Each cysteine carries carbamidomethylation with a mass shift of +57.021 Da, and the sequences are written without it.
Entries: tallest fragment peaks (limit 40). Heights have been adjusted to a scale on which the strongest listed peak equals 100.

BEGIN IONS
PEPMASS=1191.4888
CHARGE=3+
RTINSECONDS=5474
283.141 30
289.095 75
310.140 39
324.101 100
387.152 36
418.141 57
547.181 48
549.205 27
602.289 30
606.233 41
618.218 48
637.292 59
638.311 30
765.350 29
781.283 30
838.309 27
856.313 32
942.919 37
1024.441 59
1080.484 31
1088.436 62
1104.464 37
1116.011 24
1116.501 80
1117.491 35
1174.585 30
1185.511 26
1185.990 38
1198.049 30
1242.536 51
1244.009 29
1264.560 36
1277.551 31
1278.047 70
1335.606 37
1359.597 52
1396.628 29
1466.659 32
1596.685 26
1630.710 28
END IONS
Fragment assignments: 324.101: b2; 1278.047: b26 2+ isotope; 1088.436: b11; 418.141: int CQE; 547.181: int CQEE; 606.233: b5; 310.140: y3; 387.152: int QEE; 856.313: y7; 1277.551: b26 2+; 283.141: int PQG; 838.309: y7-H2O
Top hit: YCPQGPAADGAPVSGDGHGEGPEYLAYCQEEAGY [0.60]
Measured neutral mass: 3571.445 Da

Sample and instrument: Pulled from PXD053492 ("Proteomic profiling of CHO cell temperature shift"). Material from Cricetulus griseus was analysed. The sample: strain: CHO-K1 (monoclonal antibody producing); material: cells; medium: SFM-II; treatment: 37 °C (no shift). The digestion used trypsin. Instrument = Orbitrap Eclipse; fragmentation = HCD.